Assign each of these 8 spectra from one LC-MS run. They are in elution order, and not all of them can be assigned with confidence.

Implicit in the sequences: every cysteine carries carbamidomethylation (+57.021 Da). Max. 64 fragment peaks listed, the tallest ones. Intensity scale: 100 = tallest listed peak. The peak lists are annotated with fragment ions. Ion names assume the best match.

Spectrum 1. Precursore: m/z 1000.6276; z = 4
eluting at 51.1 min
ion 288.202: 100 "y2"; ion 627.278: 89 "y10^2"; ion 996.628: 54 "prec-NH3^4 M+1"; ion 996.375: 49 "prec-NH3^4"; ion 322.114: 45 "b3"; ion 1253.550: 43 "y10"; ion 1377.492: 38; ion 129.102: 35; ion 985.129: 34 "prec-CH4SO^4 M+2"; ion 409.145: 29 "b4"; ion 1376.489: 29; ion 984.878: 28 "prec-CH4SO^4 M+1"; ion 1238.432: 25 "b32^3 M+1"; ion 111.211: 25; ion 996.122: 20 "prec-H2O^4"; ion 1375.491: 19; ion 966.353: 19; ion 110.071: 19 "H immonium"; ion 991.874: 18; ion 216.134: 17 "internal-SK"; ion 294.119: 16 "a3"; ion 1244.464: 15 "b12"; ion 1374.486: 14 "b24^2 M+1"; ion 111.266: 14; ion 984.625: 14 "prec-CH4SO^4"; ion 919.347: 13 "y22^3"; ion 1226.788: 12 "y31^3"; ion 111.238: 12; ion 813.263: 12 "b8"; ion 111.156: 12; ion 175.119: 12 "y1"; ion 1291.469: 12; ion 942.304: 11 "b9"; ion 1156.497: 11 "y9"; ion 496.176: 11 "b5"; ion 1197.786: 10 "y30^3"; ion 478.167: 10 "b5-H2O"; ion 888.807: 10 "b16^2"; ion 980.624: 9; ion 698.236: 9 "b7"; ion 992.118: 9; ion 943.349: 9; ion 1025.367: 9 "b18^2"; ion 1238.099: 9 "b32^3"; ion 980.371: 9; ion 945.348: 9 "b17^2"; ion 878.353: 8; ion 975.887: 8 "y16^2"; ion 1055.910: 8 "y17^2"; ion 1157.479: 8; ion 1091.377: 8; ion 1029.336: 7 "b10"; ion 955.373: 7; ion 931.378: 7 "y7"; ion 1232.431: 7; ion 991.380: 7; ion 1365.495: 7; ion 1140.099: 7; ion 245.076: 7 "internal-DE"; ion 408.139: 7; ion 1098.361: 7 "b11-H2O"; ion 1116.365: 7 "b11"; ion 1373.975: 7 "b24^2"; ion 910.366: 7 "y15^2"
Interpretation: S(-18.01)DHSSSDDESSKPCCDLCMCTASM(+15.99)PPQCHCADIR, tentative; SD(-18.01)HSSSDDESSKPCCDLCMCTASM(+15.99)PPQCHCADIR, speculative; SDHS(-18.01)SSDDESSKPCCDLCMCTASM(+15.99)PPQCHCADIR, speculative
Localization is not certain.
Neutral mass: 3998.481 Da

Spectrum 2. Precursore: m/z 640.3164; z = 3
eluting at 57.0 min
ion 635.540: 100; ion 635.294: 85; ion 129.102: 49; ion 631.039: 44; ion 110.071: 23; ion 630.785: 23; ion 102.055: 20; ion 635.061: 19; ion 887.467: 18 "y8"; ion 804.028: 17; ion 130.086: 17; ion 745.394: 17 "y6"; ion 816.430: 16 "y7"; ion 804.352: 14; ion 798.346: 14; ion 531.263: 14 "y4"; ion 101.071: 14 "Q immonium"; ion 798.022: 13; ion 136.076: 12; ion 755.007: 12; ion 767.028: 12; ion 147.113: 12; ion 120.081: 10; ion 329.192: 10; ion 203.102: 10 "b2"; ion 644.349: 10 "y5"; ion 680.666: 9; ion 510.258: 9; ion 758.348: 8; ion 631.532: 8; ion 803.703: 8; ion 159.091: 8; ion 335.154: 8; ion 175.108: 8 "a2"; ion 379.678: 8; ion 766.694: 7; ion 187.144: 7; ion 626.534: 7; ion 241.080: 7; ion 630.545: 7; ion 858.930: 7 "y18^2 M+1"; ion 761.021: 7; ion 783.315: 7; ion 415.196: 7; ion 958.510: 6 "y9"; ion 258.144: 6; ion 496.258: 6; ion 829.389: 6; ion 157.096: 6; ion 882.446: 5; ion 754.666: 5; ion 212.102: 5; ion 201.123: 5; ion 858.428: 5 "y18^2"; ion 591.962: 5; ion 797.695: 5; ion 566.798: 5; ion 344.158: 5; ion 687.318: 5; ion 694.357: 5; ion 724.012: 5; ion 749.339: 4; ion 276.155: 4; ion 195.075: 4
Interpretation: TTPGGVAASM(+15.99)AAAATLNQNR isolated at M+1, tentative; TTP(+15.99)GGVAASMAAAATLNQNR isolated at M+1, speculative
Localization is not certain.
Neutral mass: 1917.927 Da (M+1 peak)

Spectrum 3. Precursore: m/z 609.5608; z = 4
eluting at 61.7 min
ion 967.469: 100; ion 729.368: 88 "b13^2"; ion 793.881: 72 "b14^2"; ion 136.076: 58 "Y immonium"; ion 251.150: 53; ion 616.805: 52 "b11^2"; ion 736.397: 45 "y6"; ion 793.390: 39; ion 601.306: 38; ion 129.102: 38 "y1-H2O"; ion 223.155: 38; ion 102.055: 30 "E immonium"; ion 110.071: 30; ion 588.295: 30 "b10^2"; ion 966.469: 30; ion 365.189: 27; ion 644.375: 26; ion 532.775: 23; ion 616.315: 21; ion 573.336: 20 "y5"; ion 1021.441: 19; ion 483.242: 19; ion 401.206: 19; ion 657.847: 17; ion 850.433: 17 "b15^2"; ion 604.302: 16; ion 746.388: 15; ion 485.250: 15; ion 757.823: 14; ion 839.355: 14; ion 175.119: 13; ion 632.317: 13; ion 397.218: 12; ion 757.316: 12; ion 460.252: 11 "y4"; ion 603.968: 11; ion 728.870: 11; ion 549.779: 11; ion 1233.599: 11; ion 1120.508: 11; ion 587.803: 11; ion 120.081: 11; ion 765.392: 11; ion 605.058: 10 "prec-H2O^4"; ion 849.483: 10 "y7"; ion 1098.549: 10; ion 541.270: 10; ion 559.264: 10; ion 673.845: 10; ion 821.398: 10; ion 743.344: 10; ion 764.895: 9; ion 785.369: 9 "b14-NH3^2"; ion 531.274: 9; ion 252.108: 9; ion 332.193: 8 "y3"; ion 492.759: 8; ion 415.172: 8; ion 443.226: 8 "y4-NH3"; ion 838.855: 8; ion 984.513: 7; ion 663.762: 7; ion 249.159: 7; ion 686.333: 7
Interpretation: N(+0.98)ALRRPSYTN(+0.98)GPQEIYIQQGK, fair; NALRRPSYTN(+0.98)GPQ(+0.98)EIYIQQGK, speculative
Localization is not certain.
Neutral mass: 2434.214 Da

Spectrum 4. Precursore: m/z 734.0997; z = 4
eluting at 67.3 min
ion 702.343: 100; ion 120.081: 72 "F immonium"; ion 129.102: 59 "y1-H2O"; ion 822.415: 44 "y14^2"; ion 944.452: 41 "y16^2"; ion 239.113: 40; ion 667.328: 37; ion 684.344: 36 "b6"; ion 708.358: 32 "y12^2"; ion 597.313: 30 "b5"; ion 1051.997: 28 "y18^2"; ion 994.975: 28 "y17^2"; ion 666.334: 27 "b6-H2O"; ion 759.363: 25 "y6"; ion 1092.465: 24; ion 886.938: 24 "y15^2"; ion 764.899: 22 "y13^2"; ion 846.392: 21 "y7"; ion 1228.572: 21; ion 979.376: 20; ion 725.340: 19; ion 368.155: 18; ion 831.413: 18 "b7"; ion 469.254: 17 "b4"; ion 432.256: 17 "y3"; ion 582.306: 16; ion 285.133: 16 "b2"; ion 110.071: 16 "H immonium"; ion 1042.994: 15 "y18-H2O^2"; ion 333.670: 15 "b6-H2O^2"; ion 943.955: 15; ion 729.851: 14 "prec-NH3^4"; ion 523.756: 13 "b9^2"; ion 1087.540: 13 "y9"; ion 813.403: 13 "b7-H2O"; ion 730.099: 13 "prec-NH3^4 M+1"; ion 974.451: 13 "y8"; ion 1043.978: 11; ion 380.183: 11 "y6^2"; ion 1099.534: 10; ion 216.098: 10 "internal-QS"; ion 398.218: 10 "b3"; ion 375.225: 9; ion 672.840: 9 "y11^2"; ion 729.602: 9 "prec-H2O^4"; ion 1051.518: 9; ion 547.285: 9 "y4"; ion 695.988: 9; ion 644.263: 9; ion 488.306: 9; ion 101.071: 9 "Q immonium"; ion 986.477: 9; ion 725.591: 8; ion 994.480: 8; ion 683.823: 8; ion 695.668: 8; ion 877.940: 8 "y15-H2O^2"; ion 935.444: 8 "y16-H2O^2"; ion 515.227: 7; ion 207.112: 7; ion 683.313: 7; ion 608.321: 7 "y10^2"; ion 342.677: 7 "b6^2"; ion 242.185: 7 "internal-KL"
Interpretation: HFLAQSFNTN(+0.98)EDIAEKLQSPDDERK, good; HFLAQSFN(+0.98)TNEDIAEKLQSPDDERK, speculative
Localization is not certain.
Matched intensity: 64% | Cleavages seen: 20 of 24 | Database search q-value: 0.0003 | Neutral mass: 2932.370 Da | Residues whose order the peaks leave open: H1-F2, P20-D21, E23-K25

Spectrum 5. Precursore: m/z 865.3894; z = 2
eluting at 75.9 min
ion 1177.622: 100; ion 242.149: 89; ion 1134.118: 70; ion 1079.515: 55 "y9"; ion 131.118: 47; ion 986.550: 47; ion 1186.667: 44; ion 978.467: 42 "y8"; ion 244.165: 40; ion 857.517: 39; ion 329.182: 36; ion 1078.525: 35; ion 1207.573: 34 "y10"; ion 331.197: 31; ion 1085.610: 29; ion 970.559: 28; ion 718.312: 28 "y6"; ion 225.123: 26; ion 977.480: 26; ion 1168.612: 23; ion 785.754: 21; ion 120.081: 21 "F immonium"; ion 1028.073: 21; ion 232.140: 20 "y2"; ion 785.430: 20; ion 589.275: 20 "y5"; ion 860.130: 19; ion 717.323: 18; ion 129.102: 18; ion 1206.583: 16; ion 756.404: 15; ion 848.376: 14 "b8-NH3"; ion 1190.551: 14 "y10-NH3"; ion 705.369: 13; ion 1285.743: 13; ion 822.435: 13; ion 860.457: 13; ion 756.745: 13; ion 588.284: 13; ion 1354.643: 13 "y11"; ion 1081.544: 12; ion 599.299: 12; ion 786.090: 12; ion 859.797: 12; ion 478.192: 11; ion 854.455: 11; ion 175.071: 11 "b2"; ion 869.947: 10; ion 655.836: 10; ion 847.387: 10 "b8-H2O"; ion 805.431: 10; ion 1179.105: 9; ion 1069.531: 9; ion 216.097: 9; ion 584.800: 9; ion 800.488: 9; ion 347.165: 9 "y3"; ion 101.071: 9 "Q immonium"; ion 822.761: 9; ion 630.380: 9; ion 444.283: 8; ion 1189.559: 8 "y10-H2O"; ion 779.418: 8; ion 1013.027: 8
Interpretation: SSNSFQTLFENQN(+0.98)GR, good
Matched intensity: 21% | Cleavages seen: 9 of 14 | Neutral mass: 1728.764 Da | Residues whose order the peaks leave open: N3-S4, L8-F9, N11-Q12, G14-R15

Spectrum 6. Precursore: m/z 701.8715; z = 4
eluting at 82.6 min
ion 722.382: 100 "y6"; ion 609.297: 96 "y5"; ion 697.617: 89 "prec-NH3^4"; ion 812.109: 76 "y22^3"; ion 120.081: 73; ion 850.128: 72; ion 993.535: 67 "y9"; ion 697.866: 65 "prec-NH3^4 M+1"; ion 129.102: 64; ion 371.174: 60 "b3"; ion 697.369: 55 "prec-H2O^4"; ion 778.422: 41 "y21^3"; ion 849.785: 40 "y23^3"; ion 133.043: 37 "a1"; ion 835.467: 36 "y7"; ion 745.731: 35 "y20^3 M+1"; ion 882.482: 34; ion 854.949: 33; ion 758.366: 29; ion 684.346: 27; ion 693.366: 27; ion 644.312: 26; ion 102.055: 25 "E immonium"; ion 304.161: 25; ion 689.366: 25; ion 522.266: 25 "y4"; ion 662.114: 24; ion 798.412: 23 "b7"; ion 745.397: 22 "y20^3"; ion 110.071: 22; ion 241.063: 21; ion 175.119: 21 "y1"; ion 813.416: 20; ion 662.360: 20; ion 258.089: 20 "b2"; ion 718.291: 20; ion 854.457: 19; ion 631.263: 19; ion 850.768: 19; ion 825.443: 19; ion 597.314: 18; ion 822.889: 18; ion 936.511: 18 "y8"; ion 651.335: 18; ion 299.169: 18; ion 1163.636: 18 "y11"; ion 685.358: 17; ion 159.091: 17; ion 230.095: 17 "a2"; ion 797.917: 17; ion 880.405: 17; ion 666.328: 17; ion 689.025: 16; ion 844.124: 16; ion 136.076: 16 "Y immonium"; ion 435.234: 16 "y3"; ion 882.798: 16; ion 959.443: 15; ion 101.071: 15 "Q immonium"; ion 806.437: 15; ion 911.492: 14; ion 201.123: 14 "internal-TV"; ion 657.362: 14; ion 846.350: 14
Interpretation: CPLTVVQSRN(+0.98)ELDKGIGTIISSPYR, tentative; CPLTVVQSR(+0.98)NELDKGIGTIISSPYR, speculative; CPLTVVQ(+0.98)SRNELDKGIGTIISSPYR, speculative; CPLTVVQSRNELDKGIGTIISSPYR isolated at M+1, speculative
Neutral mass: 2803.457 Da

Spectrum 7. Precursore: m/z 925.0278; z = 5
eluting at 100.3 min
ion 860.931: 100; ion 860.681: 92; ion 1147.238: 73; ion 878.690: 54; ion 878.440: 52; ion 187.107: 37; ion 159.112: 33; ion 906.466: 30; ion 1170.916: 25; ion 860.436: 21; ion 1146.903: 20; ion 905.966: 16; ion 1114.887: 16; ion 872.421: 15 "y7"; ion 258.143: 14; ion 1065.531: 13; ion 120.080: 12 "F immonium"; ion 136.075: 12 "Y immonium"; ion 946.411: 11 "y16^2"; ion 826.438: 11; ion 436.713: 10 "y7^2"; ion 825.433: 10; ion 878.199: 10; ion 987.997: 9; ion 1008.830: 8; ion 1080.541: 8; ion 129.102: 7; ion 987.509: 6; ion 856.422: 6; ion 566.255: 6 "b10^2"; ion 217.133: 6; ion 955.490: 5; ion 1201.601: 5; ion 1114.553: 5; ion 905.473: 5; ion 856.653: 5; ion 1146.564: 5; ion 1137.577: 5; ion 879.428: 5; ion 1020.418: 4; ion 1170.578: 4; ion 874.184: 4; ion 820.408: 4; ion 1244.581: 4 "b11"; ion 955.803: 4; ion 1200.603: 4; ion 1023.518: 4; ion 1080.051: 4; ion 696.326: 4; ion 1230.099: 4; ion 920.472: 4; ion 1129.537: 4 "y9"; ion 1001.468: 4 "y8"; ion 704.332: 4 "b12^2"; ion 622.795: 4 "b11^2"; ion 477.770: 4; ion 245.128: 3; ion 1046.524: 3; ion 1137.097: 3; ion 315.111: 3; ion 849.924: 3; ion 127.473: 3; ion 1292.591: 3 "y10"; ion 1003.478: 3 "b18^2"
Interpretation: RPSYTN(+0.98)GPQEIYIQQGN(+0.98)GIFGM(+15.99)IFPGCPSTYQEPQESQQR, tentative; RPSYTN(+0.98)GPQEIYIQQGNGIFGM(+15.99)IFPGCPSTYQEPQESQQR isolated at M+1, speculative
Neutral mass: 4620.103 Da

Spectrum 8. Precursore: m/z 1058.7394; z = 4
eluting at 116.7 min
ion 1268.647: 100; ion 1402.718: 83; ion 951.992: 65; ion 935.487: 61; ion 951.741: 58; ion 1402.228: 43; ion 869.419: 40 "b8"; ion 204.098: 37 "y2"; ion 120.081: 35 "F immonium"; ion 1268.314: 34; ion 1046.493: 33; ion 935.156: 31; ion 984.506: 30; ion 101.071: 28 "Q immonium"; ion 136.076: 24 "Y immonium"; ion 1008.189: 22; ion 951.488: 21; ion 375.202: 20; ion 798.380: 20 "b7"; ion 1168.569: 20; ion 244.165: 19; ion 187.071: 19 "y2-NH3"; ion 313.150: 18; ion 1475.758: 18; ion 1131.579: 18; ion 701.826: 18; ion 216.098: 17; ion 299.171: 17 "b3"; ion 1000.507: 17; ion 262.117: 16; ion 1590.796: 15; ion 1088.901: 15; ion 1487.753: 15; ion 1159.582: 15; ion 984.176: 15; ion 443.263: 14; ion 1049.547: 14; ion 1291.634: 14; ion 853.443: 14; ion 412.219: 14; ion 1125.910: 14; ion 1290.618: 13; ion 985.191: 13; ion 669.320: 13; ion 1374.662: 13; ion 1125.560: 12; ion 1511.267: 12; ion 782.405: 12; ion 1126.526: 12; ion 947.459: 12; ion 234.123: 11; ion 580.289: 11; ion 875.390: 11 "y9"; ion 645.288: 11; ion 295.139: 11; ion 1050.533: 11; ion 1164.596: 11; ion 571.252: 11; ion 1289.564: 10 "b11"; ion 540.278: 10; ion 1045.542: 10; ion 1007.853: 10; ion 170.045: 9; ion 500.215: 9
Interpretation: VAQPCEIAPCYLFLATCQDSSYFTGQVLHPN(+0.98)GGM(+15.99)VVNA, tentative
Neutral mass: 4230.928 Da

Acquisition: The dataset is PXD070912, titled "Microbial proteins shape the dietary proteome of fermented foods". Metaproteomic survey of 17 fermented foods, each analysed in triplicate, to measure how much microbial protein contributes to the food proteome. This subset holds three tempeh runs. Protease used: trypsin. Acquisition: HCD on Orbitrap Exploris 480.